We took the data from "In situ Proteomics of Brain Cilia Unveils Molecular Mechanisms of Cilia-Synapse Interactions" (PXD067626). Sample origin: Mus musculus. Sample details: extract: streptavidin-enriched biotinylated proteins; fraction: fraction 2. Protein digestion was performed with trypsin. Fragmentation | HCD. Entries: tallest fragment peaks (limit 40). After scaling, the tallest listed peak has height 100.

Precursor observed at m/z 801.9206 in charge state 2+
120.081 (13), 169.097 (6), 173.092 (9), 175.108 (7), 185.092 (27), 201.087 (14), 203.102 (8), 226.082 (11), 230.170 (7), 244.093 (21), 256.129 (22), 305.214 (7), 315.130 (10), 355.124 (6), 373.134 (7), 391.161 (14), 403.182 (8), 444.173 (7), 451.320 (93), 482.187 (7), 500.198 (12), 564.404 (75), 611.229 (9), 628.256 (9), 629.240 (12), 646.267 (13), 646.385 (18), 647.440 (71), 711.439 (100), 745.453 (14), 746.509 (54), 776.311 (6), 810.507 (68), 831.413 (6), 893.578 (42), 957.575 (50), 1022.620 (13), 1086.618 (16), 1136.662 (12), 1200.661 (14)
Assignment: TTAENEFVM[Oxidation]LK[TMTpro]
ID confidence: 99%
Modified residues: oxidation on M9 and a TMTpro tag on K11
Monoisotopic mass: 1601.8295 Da
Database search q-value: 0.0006
Neutral mass: 1601.827 Da
Stretches of unproven order: A3-E4
Interpreted peaks:
- 120.081: Imm-F
- 173.092: int TA
- 175.108: a2
- 185.092: b2-H2O
- 201.087: int AE
- 203.102: b2
- 226.082: int EN-H2O
- 244.093: int EN
- 256.129: b3-H2O
- 305.214: tag ion
- 315.130: int AEN
- 355.124: int ENE-H2O
- 373.134: int ENE
- 391.161: int NEF
- 403.182: b4
- 444.173: int AENE
- 451.320: y1
- 500.198: b5-NH3
- 564.404: y2
- 628.256: b6-H2O
- 629.240: b6-NH3
- 646.267: b6
- 647.440: y3-CH4SO
- 711.439: y3
- 746.509: y4-CH4SO
- 776.311: b7-NH3
- 810.507: y4
- 893.578: y5-CH4SO
- 957.575: y5
- 1022.620: y6-CH4SO
- 1086.618: y6
- 1136.662: y7-CH4SO
- 1200.661: y7